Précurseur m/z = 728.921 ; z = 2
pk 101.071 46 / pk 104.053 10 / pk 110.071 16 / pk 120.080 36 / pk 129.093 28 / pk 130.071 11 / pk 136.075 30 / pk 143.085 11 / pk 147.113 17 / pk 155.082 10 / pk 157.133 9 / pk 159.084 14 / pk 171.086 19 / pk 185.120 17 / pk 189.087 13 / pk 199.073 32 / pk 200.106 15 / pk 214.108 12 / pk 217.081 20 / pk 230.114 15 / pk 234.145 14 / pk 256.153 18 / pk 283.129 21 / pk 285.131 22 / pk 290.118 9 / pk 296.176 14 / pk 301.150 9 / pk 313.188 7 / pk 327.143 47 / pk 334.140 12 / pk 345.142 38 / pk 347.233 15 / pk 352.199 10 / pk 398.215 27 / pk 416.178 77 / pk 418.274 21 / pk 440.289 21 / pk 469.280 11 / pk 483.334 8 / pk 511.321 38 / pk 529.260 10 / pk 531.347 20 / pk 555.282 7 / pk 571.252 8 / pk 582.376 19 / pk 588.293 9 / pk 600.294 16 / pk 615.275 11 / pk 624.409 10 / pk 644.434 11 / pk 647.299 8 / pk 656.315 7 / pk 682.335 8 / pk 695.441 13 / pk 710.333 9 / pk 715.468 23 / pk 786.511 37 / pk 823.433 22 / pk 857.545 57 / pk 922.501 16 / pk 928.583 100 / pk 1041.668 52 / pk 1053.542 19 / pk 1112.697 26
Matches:
  DTQALAAAALLALSK - 99%
Explained intensity: 51%
Bonds covered: 13 of 14
Stretches of unproven order: D1-T2
Identified fragments:
928.583,y10
416.178,b4
857.545,y9
1041.668,y11
101.071,immonium Q
345.142,b3
786.511,y8
199.073,b2-H2O
1112.697,y12
715.468,y7
418.274,y4
217.081,b2
531.347,y5
147.113,y1
600.294,b6
230.114,int. TQ
347.233,y3
234.145,y2
189.087,a2
644.434,y6
529.260,b5
301.150,int. TQA
313.188,int. QAL

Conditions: Protease for the digest: trypsin.